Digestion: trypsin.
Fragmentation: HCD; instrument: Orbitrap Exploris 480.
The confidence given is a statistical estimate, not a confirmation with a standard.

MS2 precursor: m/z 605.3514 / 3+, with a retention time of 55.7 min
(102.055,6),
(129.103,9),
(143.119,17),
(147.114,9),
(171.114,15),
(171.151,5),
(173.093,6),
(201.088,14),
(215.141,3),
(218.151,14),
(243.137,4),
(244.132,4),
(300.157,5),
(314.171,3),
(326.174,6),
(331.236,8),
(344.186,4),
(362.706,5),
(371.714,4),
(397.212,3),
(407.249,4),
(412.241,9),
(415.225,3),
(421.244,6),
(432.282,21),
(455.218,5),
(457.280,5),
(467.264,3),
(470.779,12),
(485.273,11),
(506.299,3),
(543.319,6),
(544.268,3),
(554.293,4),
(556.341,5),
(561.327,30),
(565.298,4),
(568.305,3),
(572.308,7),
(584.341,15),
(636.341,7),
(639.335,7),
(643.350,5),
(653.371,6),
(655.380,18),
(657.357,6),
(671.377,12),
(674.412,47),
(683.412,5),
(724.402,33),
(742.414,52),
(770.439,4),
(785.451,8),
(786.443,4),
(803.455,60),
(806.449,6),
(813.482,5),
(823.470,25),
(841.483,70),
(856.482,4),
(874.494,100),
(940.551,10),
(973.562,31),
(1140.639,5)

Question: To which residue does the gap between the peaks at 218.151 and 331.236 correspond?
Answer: Between the peaks lies a gap of 113.085, matching leucine or isoleucine (L/I), for which the residue mass is 113.084.

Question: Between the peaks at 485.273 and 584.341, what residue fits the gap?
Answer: Observed 99.068, residue mass 99.068, matched to valine (V).

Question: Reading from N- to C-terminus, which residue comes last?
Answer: K (lysine).

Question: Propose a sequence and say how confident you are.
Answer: GIDKAVASVVAELETLAK
P(correct): 99%

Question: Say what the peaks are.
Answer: 147.114 y1 | 218.151 y2 | 331.236 y3 | 432.282 y4 | 561.327 y5 | 674.412 y6 | 803.455 y7 | 874.494 y8 | 973.562 y9 | 171.114 b2 | 485.273 b5 | 584.341 b6 | 655.380 b7 | 742.414 b8 | 371.714 b8^2 | 841.483 b9 | 421.244 b9^2 | 940.551 b10 | 470.779 b10^2 | 506.299 b11^2 | 1140.639 b12 | 129.103 y1-H2O | 543.319 y5-H2O | 785.451 y7-H2O | 856.482 y8-H2O | 397.212 b4-NH3 | 467.264 b5-H2O | 724.402 b8-H2O | 362.706 b8-H2O^2 | 823.470 b9-H2O | 412.241 b9-H2O^2 | 143.119 a2 | 457.280 a5 | 813.482 a9 | 173.093 internal-AE-CO | 201.088 internal-AE | 215.141 internal-TL | 243.137 internal-EL | 244.132 internal-DK | 300.157 internal-VAE | 314.171 internal-AEL | 326.174 internal-LET-H2O | 344.186 internal-LET | 102.055 immonium E

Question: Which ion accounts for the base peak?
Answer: m/z 874.494 is labelled y8, which refers to the last 8 residues (AELETLAK), charge 1+.